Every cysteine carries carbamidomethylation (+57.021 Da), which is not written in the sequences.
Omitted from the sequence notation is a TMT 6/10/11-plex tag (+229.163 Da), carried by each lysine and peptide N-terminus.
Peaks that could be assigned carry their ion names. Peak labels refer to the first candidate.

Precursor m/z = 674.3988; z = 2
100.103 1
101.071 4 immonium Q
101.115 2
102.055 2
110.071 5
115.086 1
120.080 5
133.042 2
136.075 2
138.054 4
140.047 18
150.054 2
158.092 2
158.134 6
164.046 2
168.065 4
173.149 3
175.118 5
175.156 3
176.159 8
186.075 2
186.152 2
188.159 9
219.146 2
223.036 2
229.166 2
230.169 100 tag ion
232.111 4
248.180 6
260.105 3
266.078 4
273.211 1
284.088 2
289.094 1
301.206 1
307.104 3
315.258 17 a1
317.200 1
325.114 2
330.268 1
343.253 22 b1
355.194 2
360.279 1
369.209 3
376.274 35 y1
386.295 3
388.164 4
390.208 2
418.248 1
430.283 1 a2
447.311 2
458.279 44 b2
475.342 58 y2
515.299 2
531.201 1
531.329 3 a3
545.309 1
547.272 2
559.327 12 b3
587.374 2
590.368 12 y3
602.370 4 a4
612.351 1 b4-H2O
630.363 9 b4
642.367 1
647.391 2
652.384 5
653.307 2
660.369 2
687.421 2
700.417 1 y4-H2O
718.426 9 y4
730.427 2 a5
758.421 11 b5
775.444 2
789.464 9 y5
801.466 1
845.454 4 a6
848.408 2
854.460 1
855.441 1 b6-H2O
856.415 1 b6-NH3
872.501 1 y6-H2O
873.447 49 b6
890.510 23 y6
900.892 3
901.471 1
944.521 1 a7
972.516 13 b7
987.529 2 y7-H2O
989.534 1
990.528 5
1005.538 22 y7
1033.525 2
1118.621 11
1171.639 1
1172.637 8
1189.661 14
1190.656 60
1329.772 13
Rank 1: IDTAQDVK
How sure: 0.99
Next best: none
Elemental formula: C53[13C]8H104N12[15N]2O19
Theoretical neutral mass: 1346.7811 Da
Mass error: +1.4 ppm
Intensity explained: 62%
Bonds covered: 7 of 7
From protein: Sodium/glutamate symporter (NEMVEDRAFT_v1g196399, A7RFG4)
Protein positions: 248-255
Organism: Nematostella vectensis
Neutral mass: 1346.783 Da

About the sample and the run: This sample is of Nematostella vectensis origin. Conditions of this sample: material: decellularized mesoglea (extracellular matrix). Digested with trypsin. Measured on Q Exactive.